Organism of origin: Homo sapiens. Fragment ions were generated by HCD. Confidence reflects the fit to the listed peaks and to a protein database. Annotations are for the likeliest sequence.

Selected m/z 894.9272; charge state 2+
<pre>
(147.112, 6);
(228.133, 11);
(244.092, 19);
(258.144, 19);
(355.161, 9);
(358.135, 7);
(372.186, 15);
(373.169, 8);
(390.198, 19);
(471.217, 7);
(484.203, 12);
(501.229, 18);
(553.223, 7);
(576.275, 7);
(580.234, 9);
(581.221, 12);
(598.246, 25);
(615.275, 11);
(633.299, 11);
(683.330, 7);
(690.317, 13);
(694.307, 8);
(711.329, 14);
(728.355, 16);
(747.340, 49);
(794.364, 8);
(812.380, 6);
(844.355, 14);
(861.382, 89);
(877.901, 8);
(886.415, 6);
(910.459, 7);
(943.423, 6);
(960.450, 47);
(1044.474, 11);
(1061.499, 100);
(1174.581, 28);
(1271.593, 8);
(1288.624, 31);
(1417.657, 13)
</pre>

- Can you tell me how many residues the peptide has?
  Peptide length = 17 residues.

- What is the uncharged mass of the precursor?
  1787.840 Da, which is the difference m/z − 1.00728 multiplied by 2.

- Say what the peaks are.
  - y1, 147.112
- int LN, 228.133
- int NE, 244.092
- b3, 258.144
- b4-NH3, 355.161
- int NEN, 358.135
- b4, 372.186
- y3-NH3, 373.169
- y3, 390.198
- int LNEN, 471.217
- b5-NH3, 484.203
- b5, 501.229
- y4, 576.275
- b6-NH3, 598.246
- b6, 615.275
- y5, 633.299
- y6, 690.317
- b7-NH3, 711.329
- b7, 728.355
- y7, 747.340
- b8-NH3, 812.380
- y8-NH3, 844.355
- y8, 861.382
- prec-NH3++, 886.415
- b9-H2O, 910.459
- y9-NH3, 943.423
- y9, 960.450
- y10-NH3, 1044.474
- y10, 1061.499
- y11, 1174.581
- y12-NH3, 1271.593
- y12, 1288.624
- y13, 1417.657

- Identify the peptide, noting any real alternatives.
  SGLNENLTVNGGGWNEK (secure, 99%)

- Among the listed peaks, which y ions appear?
  y1, y3, y4, y5, y6, y7, y8, y9, y10, y11, y12 and y13.

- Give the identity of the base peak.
  m/z 1061.499 is assigned as y10, that is, the last 10 residues (TVNGGGWNEK), charge 1+.